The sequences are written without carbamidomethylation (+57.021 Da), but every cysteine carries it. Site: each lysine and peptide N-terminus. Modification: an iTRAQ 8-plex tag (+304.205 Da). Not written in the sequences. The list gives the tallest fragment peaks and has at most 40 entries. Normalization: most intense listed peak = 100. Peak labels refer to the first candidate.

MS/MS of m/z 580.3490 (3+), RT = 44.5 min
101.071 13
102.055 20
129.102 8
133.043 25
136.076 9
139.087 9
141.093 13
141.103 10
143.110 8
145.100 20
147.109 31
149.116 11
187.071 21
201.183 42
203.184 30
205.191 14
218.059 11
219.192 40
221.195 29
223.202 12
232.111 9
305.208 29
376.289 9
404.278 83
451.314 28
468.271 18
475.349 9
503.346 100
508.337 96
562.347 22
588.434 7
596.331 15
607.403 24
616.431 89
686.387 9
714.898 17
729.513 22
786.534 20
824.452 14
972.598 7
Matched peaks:
451.314  y1 +K
508.337  y2 +G
607.403  y3 +V
824.452  y5 +GC
404.278  b1 +V
503.346  b2 +V
616.431  b3 +L
729.513  b4 +L
786.534  b5 +G
972.598  b7 +EG
475.349  a2
588.434  a3
187.071  GE internal
218.059  GC internal
102.055  imm(E)
133.043  imm(C(cam))
305.208  cleaved tag
Interpretation: VVLLGEGCVGK, 99%
Chemical formula: C63[13C]14H135N19[15N]2O21S; Calculated monoisotopic mass: 1738.0273 Da; Precursor error: -1.2 ppm; Bonds covered: 10 of 10; Residues whose order the peaks leave open: none

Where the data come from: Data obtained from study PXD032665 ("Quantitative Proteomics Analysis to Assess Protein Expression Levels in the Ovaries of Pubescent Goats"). The sample under study is from Capra hircus. Experimental condition: strain: Anhui white goat; material: ovary; itraq mix: prepubertal and pubertal ovaries. The protein sample was treated with trypsin for digestion. Instrument: Q Exactive HF.